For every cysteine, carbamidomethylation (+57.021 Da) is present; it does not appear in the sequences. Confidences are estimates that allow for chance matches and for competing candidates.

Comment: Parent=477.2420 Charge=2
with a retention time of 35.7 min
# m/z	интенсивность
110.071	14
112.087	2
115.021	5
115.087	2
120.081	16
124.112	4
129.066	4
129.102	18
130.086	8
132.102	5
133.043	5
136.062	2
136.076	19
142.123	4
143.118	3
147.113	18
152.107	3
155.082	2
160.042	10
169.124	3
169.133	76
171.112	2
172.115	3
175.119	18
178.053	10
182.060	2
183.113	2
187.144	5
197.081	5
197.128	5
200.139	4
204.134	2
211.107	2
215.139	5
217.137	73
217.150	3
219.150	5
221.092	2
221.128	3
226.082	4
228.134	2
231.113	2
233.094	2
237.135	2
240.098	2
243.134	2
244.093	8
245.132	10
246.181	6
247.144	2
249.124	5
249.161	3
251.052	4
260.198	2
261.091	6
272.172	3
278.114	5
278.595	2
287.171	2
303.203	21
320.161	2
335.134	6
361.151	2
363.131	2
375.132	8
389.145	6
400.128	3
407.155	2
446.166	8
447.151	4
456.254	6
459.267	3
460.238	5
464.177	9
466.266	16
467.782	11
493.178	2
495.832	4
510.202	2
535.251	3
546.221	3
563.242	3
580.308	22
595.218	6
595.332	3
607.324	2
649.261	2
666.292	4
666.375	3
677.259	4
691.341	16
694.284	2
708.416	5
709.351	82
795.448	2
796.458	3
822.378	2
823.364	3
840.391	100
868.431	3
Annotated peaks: y1-H2O at 129.102 | y1-NH3 at 130.086 | Imm-Y at 136.076 | y1 at 147.113 | a2 at 217.137 | internal-YG at 221.092 | internal-EN-H2O at 226.082 | internal-ME-CO at 233.094 | internal-EN at 244.093 | b2 at 245.132 | y2 at 246.181 | internal-ME at 261.091 | internal-NY at 278.114 | y3 at 303.203 | internal-YGV at 320.161 | internal-NYG at 335.134 | internal-MEN at 375.132 | internal-ENY-H2O at 389.145 | internal-ENY at 407.155 | internal-ENYG at 464.177 | y4 at 466.266 | y5 at 580.308 | y6-H2O at 691.341 | y6 at 709.351 | y7-H2O at 822.378 | y7-NH3 at 823.364 | y7 at 840.391
ID: IMENYGVK (0.99)
Elemental formula: C42H68N10O13S
Mass error: +0.7 ppm
Share of listed intensity explained: 56%
Cleavages seen: 7 of 7
Neutral mass: 952.469 Da

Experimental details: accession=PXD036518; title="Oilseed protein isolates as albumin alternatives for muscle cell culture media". Digested with trypsin. The spectra come from Orbitrap Exploris 480, and fragmentation was by HCD.